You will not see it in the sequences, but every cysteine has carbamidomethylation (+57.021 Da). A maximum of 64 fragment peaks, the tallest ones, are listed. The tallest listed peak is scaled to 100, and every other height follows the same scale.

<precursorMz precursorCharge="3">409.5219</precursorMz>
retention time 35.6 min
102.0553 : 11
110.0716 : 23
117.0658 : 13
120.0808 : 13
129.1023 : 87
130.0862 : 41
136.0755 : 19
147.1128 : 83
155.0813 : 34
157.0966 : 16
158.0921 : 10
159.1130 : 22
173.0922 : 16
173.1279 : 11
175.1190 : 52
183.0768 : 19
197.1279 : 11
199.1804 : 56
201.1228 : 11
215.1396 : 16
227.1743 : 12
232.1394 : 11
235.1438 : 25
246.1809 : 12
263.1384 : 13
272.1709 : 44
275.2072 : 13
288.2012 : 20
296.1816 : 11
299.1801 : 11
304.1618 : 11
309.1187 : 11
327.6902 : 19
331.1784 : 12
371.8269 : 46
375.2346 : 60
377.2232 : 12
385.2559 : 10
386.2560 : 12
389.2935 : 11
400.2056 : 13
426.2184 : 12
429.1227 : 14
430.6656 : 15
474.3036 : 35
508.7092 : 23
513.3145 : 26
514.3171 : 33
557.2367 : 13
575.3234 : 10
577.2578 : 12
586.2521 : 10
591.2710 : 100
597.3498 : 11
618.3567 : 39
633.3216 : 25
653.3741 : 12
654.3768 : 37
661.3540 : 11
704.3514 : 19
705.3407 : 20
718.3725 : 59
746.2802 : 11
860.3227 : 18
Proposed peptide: IPGVNCCGHGR
Match confidence: very likely, 90%
Modifications: only the fixed ones
Precursor mass error: -0.5 ppm
Bond coverage: 8 of 10
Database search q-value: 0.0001
Source protein: Phospholipase D1 (Pld1, Q9Z280)
Species: Mus musculus
Stretches of unproven order: G3-V4, G8-H9
Explained peaks: 175.12 -> y1, 371.83 -> y10³⁺, 508.71 -> y9²⁺, 110.07 -> immonium H, 860.32 -> y7, 430.67 -> y7²⁺, 557.24 -> y10²⁺, 426.22 -> y4, 232.14 -> y2, 746.28 -> y6, 158.09 -> y1-NH3, 586.25 -> y5

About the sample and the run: The sample under study is from Mus musculus. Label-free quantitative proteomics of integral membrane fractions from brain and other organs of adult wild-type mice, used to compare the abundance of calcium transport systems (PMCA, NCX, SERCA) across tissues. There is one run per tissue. Sample details: genotype: wild type; material: intestine; extract: integral membrane fraction (carbonate-extracted); time: adult. The digest was prepared with trypsin.